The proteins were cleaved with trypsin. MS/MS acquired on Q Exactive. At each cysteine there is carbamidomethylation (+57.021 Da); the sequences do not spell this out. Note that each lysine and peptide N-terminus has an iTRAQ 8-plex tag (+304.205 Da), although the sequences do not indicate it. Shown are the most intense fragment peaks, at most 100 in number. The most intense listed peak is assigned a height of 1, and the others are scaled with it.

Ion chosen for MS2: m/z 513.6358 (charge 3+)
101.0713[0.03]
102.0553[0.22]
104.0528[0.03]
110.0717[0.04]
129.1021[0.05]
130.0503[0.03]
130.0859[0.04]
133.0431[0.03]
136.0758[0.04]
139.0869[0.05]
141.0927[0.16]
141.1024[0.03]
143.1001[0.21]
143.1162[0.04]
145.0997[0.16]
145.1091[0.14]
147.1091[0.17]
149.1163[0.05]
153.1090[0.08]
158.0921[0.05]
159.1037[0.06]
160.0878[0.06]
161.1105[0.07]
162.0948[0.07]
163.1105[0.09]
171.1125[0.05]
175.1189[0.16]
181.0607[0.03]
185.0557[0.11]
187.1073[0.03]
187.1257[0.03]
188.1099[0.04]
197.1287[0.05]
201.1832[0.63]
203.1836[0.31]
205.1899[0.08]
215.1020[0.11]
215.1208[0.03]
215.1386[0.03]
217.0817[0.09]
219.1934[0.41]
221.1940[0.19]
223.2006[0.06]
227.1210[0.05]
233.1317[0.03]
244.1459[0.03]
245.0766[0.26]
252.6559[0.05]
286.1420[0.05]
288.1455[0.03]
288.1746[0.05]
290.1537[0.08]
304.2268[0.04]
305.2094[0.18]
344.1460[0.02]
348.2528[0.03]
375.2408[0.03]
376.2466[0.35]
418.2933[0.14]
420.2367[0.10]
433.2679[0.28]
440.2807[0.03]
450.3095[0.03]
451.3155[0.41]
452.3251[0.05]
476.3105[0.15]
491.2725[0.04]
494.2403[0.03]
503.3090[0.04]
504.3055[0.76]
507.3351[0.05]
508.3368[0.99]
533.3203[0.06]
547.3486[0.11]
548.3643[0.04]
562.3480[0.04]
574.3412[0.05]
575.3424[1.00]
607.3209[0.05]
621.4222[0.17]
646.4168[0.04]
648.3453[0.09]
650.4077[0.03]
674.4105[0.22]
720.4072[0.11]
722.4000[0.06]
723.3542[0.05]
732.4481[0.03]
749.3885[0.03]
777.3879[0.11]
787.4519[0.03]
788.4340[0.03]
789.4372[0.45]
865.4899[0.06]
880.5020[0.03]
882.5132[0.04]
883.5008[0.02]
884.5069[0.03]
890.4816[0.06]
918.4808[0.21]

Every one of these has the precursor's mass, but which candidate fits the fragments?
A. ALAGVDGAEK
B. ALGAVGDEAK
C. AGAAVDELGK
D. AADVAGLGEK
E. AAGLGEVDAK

AGAAVDELGK, listed as C.

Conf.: almost certain
Fragment ions: [(451.3155, "y1 +K"), (508.3368, "y2 +G"), (621.4222, "y3 +L"), (865.4899, "y5 +DE"), (376.2466, "b1 +A"), (433.2679, "b2 +G"), (504.3055, "b3 +A"), (575.3424, "b4 +A"), (674.4105, "b5 +V"), (789.4372, "b6 +D"), (918.4808, "b7 +E"), (732.4481, "y4-H2O"), (348.2528, "a1"), (476.3105, "a3"), (547.3486, "a4"), (646.4168, "a5"), (890.4816, "a7"), (143.1162, "int(AV-CO)"), (171.1125, "int(AV)"), (187.1073, "int(VD-CO)"), (215.1020, "int(VD)"), (217.0817, "int(DE-CO)"), (245.0766, "int(DE)"), (344.1460, "int(VDE)"), (102.0553, "immonium E"), (305.2094, "whole tag")]